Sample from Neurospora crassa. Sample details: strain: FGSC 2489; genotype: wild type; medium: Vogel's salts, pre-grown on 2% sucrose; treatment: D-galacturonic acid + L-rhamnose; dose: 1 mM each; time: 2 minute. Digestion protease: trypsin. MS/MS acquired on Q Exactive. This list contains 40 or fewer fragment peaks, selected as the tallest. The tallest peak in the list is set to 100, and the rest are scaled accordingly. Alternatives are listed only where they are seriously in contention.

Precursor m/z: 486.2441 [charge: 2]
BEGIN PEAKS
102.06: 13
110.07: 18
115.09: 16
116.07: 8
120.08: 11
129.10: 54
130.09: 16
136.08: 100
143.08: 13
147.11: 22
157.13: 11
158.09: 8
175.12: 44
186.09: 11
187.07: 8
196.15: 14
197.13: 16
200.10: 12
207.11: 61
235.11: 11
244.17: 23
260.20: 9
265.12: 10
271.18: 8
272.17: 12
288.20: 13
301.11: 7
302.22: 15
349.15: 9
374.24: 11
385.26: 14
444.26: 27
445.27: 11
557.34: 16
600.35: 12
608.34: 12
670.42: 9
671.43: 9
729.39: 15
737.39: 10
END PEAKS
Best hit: AYEYANLK
Match confidence: 0.99
PTMs: none
Calculated monoisotopic mass: 970.4760 Da
Share of listed intensity explained: 46%
Organism: Neurospora crassa
Fragment annotation: 102.06: E immonium | 129.10: y1-H2O | 130.09: y1-NH3 | 136.08: Y immonium | 147.11: y1 | 207.11: a2 | 235.11: b2 | 260.20: y2 | 349.15: int(YAN) | 374.24: y3 | 608.34: y5 | 737.39: y6